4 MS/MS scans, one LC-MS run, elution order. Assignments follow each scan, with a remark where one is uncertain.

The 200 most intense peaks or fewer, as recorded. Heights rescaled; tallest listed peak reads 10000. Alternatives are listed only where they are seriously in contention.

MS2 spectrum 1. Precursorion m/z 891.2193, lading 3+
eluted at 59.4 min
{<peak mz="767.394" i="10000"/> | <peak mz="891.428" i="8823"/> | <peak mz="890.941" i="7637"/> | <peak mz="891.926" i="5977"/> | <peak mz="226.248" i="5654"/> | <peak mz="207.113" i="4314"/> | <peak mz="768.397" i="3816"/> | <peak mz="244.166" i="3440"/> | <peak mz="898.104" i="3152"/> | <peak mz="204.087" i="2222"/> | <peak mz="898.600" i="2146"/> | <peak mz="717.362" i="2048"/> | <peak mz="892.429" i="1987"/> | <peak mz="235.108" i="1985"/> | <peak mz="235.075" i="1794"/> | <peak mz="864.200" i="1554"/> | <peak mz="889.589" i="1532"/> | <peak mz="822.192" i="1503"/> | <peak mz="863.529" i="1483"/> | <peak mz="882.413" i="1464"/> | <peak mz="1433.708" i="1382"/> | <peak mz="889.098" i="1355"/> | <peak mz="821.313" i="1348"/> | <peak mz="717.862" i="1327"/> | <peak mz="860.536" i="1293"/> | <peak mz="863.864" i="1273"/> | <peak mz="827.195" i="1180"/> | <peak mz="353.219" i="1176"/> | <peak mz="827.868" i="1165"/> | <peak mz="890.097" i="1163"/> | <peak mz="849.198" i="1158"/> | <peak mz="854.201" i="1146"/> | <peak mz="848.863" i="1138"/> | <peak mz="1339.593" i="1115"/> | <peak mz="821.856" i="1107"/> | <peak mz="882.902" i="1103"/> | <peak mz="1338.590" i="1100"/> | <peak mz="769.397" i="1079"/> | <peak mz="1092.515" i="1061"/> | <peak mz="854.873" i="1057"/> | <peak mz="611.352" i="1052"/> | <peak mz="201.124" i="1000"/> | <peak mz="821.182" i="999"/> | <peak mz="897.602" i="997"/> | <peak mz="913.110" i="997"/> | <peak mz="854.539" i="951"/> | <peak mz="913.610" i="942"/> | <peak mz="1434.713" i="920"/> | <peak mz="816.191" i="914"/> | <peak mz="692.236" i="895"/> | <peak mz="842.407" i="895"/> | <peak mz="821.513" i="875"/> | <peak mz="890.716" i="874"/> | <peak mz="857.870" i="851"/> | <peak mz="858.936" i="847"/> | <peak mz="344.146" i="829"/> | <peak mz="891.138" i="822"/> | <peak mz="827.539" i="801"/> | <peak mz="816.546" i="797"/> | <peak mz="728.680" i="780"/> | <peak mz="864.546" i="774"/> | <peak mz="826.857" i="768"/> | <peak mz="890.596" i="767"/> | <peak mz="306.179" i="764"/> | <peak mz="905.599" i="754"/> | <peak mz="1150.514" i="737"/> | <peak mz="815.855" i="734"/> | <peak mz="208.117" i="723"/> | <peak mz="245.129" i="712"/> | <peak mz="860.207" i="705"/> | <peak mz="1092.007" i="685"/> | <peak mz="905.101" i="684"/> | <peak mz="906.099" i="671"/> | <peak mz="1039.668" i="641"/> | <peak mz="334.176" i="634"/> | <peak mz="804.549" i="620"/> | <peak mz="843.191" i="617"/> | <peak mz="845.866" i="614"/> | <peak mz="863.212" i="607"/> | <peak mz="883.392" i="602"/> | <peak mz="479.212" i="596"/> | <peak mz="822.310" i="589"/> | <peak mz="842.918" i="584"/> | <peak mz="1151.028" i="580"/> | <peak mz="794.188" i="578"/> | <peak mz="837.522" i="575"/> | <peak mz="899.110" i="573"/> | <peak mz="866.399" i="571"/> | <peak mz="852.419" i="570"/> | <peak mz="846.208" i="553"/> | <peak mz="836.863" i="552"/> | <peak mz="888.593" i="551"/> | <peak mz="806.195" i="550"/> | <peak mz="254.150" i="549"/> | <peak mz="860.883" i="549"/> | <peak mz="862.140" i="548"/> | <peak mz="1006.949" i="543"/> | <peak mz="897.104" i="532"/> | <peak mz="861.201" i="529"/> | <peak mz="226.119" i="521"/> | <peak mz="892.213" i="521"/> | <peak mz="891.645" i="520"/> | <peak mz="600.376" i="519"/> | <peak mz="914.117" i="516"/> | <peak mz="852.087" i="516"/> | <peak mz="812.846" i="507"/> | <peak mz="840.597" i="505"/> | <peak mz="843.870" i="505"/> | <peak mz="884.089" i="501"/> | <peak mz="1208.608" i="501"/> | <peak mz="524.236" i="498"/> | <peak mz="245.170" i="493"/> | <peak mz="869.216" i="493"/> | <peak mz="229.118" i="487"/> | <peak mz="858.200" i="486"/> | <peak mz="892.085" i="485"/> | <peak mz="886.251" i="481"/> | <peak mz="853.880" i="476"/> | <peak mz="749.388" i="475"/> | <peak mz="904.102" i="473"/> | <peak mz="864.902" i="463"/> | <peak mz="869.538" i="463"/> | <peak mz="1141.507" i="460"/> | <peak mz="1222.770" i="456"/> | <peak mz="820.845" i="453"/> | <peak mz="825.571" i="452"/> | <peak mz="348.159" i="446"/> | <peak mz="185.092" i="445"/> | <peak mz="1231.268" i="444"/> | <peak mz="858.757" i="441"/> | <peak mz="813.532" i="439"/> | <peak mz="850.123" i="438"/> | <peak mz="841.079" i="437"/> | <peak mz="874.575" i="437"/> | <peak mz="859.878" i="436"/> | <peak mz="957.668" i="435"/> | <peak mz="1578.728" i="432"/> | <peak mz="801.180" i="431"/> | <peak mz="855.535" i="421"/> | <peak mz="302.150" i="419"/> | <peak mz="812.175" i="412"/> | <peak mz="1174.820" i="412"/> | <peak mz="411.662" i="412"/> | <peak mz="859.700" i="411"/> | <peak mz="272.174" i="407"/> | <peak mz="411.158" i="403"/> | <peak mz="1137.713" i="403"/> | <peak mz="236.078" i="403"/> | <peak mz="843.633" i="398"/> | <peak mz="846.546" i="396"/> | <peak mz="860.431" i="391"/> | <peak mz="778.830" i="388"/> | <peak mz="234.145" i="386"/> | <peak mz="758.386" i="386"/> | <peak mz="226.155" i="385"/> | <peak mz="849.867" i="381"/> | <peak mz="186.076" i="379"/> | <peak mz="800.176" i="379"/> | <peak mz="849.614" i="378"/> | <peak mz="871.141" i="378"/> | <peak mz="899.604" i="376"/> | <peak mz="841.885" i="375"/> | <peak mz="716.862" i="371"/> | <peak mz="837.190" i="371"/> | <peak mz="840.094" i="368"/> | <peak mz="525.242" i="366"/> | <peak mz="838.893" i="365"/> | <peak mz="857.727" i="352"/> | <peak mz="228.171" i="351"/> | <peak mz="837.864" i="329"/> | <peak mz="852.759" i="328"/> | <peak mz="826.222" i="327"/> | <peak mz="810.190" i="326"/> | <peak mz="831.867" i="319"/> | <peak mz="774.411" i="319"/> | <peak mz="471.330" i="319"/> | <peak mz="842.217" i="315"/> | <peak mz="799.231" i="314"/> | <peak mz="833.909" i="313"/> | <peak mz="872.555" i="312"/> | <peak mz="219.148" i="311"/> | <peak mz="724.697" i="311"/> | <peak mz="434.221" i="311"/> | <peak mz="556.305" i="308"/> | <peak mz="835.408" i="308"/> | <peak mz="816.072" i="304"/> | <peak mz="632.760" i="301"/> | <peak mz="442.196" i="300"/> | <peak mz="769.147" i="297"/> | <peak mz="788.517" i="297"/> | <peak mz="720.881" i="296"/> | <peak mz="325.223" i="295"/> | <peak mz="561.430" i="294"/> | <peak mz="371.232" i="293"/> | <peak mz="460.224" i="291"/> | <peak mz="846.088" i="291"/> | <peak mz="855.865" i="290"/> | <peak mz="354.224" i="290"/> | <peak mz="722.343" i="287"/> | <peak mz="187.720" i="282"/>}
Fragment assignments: nothing assigned
Rank 1: unknown

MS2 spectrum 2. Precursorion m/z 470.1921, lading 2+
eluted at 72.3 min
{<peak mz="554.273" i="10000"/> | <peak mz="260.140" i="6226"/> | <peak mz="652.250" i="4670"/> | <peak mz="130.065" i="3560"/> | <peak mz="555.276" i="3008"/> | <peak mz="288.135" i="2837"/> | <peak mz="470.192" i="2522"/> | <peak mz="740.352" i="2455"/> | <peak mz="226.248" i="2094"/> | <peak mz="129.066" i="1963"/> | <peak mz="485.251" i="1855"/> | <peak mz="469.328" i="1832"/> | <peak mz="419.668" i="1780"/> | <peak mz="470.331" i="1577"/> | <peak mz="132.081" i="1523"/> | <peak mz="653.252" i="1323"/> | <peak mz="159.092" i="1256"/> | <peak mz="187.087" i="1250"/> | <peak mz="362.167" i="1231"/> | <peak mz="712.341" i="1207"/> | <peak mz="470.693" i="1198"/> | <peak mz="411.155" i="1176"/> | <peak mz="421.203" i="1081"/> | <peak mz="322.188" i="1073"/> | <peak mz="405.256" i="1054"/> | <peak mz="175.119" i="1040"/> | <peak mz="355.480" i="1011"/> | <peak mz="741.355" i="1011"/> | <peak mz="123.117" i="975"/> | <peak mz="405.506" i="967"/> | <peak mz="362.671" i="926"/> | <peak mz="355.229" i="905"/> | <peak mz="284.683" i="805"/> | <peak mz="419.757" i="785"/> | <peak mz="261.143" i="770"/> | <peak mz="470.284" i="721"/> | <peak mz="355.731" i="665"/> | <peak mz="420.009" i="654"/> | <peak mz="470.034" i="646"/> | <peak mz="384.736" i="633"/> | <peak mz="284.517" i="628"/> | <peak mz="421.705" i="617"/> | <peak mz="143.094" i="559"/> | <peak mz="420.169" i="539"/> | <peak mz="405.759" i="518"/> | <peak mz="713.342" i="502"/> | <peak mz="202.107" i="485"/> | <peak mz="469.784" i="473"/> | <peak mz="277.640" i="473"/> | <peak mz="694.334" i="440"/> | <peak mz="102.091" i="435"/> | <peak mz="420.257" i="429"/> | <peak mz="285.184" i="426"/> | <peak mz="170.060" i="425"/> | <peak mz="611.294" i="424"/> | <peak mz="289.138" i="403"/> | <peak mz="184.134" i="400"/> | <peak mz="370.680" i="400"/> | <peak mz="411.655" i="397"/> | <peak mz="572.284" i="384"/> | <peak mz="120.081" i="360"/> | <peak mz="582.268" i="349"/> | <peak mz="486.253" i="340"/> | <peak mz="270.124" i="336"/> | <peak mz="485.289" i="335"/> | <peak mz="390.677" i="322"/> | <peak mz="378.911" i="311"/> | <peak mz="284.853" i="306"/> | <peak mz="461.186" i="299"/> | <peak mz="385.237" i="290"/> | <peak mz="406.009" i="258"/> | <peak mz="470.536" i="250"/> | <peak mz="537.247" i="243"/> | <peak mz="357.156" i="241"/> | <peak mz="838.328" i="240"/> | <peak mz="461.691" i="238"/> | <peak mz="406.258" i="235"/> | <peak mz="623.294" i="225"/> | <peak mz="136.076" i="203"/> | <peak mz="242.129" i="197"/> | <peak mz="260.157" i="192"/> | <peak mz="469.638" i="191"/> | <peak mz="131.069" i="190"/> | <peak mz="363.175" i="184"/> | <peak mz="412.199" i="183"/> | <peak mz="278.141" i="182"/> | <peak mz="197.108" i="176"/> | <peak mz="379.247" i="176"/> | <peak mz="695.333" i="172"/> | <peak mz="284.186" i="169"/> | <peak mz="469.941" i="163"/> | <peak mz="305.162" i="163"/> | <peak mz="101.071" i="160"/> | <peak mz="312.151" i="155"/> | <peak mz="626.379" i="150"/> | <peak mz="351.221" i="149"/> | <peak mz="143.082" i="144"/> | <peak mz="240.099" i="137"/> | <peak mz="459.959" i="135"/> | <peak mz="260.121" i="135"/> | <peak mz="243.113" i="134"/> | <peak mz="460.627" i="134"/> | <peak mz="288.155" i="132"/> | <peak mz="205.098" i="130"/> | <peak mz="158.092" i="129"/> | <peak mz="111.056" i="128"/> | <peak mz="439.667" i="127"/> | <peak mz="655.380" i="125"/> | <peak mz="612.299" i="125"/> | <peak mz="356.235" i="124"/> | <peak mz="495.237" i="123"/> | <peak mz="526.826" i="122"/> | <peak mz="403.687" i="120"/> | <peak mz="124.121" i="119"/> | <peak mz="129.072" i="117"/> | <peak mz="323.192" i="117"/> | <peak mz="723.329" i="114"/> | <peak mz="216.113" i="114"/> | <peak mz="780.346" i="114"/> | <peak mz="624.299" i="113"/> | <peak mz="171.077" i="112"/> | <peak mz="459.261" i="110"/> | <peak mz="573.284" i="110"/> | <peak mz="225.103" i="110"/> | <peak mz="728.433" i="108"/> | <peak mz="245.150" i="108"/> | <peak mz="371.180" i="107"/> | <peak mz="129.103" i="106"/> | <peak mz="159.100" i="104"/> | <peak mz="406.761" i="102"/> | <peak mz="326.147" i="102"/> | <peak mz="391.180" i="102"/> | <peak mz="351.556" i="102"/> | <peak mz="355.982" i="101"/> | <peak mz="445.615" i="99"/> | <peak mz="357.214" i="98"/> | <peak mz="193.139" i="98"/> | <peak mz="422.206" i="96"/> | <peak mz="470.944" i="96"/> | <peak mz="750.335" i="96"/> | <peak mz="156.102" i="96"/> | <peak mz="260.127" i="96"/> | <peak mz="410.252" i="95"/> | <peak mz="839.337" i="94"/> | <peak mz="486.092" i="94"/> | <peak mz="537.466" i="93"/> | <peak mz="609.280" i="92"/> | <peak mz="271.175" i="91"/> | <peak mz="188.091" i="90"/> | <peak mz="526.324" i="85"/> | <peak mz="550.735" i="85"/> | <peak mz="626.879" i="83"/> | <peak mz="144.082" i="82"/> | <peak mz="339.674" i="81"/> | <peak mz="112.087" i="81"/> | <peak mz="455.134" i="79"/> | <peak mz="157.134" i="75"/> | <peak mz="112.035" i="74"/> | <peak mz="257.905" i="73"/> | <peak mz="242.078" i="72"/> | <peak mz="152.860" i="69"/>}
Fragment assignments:
175.12  y1+
322.19  y2+
485.25  y3+
652.25  y4+
288.14  b3+
455.13  b4+
158.09  y1-NH3+
305.16  y2-NH3+
554.27  y4-H3PO4+
277.64  y4-H3PO4++
611.29  y5-H3PO4+
270.12  b3-H2O+
357.16  b4-H3PO4+
260.14  a3+
421.20  p-H3PO4++
461.19  p-H2O++
470.19  p++
112.09  imm(R-NH3)
120.08  imm(F)
136.08  imm(Y)
261.14  a3+ M+1
278.14  y4-H3PO4++ M+1
289.14  b3+ M+1
323.19  y2+ M+1
421.71  p-H3PO4++ M+1
422.21  p-H3PO4++ M+2
461.69  p-H2O++ M+1
486.25  y3+ M+1
555.28  y4-H3PO4+ M+1
612.30  y5-H3PO4+ M+1
653.25  y4+ M+1
Rank 1: VMGS(ph)YFR
Match confidence: tentative, 60%
Close rivals: n/a

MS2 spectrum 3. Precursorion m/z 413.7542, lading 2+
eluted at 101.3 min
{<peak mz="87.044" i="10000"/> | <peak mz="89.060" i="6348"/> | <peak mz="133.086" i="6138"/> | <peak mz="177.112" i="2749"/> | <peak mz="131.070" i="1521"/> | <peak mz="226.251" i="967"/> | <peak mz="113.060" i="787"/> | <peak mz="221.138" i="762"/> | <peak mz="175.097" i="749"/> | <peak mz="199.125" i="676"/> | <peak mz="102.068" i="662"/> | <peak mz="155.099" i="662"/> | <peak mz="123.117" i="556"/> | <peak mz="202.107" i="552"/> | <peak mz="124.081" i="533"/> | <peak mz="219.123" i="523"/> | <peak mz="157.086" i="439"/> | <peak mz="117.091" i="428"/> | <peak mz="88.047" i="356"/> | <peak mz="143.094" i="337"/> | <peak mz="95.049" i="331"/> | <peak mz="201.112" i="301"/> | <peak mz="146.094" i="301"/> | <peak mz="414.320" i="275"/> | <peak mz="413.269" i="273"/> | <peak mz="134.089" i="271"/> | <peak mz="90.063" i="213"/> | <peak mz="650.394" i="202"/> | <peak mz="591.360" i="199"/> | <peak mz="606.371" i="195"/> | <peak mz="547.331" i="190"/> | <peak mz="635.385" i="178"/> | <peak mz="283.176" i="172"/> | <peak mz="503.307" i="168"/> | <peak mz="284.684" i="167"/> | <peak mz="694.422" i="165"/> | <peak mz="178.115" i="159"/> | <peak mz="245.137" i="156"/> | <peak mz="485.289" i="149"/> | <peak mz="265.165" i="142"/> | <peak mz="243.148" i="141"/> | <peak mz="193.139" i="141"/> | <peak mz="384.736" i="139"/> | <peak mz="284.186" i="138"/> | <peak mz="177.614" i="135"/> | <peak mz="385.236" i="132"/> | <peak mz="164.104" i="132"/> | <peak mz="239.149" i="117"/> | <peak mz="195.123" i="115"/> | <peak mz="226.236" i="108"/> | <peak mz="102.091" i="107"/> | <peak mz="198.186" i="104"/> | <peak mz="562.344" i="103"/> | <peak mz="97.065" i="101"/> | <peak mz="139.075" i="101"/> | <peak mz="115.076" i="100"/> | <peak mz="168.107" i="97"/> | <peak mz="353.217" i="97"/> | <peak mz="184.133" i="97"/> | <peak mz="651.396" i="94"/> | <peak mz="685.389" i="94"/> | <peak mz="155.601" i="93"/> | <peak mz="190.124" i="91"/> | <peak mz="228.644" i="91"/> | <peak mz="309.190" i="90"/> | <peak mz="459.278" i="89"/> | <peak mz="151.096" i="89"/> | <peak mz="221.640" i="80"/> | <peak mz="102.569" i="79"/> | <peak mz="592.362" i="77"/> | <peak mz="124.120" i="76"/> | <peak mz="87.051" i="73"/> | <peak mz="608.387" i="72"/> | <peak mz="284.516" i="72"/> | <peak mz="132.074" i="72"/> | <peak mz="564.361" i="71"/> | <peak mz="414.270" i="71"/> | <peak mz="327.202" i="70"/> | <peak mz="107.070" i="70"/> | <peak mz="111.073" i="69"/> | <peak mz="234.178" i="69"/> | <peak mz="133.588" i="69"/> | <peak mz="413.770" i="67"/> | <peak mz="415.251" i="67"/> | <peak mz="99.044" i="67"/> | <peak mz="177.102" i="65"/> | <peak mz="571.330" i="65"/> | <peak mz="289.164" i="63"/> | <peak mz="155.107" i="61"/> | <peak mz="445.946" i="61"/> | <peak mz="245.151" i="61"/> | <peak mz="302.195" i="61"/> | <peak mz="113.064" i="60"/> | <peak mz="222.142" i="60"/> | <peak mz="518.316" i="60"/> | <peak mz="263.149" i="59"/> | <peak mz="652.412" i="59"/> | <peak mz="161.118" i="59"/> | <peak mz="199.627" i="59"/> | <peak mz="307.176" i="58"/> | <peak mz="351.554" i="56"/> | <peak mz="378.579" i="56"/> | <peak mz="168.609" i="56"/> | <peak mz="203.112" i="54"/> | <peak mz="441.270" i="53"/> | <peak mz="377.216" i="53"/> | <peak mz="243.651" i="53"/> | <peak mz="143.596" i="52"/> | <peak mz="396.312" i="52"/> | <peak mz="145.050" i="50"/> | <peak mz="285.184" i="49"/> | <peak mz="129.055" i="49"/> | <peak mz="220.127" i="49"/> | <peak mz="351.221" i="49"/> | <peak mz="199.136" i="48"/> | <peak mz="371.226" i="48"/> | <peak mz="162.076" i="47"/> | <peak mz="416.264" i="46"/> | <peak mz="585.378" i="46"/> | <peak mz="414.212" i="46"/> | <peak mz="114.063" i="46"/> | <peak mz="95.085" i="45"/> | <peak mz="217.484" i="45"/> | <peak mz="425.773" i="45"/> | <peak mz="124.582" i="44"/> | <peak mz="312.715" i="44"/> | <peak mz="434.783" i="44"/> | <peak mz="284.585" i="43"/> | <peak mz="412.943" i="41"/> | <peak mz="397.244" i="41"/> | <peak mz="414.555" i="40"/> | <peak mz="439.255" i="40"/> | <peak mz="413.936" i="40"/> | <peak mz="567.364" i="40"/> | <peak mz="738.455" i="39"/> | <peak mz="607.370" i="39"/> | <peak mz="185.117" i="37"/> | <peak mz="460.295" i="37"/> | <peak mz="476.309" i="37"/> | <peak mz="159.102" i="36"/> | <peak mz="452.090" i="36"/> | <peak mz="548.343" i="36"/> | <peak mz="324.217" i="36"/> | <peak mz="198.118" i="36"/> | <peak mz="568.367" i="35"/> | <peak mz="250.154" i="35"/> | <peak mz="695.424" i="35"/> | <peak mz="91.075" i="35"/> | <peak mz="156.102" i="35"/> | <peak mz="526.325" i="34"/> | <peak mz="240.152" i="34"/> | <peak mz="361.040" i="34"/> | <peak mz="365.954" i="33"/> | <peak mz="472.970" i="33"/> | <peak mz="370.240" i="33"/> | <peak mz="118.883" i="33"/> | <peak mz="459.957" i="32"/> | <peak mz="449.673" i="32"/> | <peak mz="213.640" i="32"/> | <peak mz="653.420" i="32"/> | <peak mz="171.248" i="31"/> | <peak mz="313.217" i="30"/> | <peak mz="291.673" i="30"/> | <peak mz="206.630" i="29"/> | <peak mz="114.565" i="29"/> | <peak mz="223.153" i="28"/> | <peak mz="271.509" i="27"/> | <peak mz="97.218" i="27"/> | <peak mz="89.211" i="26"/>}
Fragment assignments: nothing assigned
Rank 1: no peptide assigned

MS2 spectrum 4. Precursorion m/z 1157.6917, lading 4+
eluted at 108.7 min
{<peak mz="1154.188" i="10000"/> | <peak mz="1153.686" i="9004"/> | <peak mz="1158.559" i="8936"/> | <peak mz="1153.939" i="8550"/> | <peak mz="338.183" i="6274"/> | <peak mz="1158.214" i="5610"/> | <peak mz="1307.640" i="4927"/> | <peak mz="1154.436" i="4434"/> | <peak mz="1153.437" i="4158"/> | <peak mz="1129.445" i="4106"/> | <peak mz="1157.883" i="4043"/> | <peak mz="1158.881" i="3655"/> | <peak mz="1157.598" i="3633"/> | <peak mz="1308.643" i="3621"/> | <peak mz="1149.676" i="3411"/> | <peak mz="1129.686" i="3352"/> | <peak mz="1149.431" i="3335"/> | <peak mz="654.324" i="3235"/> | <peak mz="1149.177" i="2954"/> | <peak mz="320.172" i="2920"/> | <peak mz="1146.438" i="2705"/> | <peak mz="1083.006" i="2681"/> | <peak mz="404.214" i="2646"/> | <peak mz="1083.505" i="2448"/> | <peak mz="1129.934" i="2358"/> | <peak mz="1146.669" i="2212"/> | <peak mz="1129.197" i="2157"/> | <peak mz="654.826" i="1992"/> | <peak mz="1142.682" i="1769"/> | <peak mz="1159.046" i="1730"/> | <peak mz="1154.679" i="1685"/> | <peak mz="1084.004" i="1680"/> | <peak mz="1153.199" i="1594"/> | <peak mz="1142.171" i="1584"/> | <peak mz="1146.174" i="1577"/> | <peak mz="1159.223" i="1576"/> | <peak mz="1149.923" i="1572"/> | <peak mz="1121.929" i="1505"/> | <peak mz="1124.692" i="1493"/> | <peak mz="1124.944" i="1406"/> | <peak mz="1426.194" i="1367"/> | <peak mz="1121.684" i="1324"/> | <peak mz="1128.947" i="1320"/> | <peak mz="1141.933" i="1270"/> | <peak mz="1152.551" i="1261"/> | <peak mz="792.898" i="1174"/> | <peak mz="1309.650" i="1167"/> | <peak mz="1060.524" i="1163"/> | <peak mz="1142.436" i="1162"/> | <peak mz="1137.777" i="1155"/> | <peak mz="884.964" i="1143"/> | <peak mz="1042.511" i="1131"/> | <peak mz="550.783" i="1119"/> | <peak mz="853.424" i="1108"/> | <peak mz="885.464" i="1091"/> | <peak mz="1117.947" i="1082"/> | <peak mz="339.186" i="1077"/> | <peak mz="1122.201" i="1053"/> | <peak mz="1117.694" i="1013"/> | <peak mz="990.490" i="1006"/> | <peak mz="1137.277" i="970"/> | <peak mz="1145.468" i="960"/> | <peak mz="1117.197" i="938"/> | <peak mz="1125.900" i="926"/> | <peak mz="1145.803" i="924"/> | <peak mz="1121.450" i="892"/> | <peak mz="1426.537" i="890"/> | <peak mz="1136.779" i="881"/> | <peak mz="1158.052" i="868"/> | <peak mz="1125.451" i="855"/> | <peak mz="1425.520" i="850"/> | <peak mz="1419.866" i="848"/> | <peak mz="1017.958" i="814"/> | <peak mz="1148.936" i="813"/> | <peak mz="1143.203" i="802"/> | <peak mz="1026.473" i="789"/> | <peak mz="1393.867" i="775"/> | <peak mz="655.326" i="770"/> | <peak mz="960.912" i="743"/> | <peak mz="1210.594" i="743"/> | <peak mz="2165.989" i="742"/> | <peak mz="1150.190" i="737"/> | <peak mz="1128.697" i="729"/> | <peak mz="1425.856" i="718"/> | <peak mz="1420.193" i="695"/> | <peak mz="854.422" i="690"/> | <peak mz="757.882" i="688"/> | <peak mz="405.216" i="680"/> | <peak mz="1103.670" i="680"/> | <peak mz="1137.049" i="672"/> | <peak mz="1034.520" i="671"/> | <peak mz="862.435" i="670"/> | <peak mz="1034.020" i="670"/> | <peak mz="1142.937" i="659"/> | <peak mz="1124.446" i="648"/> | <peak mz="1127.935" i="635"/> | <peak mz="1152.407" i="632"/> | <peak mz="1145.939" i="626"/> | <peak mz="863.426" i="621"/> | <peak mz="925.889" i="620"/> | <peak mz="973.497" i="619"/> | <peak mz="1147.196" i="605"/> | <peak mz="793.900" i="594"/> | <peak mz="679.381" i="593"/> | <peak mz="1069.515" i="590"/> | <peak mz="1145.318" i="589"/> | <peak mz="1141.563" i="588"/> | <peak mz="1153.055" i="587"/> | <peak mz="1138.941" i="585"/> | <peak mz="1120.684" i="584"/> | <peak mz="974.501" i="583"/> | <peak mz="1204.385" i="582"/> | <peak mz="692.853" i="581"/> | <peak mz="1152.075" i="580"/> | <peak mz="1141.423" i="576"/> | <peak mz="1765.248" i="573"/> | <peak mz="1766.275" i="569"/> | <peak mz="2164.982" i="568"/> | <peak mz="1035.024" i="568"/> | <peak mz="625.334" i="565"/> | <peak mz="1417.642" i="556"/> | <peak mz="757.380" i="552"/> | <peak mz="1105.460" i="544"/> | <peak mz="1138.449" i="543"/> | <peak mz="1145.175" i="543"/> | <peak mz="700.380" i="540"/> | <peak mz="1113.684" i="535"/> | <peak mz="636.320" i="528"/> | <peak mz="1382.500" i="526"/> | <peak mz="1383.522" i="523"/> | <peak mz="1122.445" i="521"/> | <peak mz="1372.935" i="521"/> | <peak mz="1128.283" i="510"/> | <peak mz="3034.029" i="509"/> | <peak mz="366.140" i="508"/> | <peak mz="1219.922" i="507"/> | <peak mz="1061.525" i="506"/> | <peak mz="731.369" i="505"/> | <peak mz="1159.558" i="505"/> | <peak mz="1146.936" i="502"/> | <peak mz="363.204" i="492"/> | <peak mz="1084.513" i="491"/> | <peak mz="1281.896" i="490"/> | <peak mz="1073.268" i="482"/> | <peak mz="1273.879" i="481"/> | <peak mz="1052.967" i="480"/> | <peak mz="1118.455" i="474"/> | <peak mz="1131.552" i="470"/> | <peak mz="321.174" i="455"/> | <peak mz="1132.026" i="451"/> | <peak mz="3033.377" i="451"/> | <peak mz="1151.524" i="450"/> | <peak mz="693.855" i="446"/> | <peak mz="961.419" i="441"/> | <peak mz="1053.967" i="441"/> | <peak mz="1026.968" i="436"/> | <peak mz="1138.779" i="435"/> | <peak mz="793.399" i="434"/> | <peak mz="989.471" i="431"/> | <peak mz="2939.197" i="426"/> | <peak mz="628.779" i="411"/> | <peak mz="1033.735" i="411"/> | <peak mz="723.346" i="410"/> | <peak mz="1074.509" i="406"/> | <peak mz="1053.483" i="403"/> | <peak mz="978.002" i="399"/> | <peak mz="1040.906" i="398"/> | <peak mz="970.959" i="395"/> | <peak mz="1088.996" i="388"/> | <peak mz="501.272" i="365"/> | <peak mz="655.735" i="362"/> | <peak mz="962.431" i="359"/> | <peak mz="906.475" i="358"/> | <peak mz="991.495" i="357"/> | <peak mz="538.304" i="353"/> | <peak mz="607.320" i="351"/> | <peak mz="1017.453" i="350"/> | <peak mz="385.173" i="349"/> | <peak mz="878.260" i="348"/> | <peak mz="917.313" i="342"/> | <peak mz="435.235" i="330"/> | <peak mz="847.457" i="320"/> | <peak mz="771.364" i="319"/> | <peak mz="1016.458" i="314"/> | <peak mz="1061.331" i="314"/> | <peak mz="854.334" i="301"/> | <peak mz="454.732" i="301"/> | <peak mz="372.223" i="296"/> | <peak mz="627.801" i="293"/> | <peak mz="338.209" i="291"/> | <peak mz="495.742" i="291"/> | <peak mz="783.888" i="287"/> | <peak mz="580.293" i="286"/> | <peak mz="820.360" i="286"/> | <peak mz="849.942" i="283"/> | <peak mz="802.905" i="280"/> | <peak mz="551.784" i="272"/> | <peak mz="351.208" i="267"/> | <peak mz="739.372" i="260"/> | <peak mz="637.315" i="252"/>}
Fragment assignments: nothing assigned
Rank 1: unidentified

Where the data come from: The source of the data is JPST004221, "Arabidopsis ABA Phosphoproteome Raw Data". The sample material stems from Arabidopsis thaliana. Conditions of this sample: strain: Col-0; genotype: wild type; material: shoot; treatment: abscisic acid (ABA); dose: 50 µM; time: 90 min; extract: phosphopeptide enrichment (HAMMOC). Proteins were cut into peptides with trypsin. Recorded with HCD fragmentation (instrument: Q Exactive).